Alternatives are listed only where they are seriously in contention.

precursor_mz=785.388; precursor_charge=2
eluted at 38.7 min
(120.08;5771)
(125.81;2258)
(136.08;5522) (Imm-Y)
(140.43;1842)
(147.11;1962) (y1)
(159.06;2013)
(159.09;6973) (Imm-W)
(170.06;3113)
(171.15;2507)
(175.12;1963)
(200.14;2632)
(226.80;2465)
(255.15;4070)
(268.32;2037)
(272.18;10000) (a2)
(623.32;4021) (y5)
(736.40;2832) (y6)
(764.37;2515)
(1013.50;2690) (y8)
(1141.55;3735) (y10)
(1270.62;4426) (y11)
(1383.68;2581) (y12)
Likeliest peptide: WLEGANYLGQQYK
Chance of being right: 99%
PTMs: none
Formula: C73H104N18O21
Calculated monoisotopic mass: 1568.7623 Da
Bond coverage: 7 of 12
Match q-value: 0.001
Protein's organism: Olea europaea
Stretches of unproven order: G4-A5, N6-Y7, G9-Y12

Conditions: Sample source (organism): Olea europaea subsp. europaea. Conditioned medium centrifuged, filtered (0.45/0.22 µm), lyophilized, TCA/acetone precipitated (or loaded directly), S-Trap trypsin digestion, C18 StageTip cleanup; nanoLC on 50 cm C18, 90 min gradient, Orbitrap Exploris 240 positive DDA top20 HCD. The sample: strain: cultivar Galega vulgar, embryogenic line; material: conditioned culture medium (secretome). The digest was prepared with trypsin. MS used: Orbitrap Exploris 240.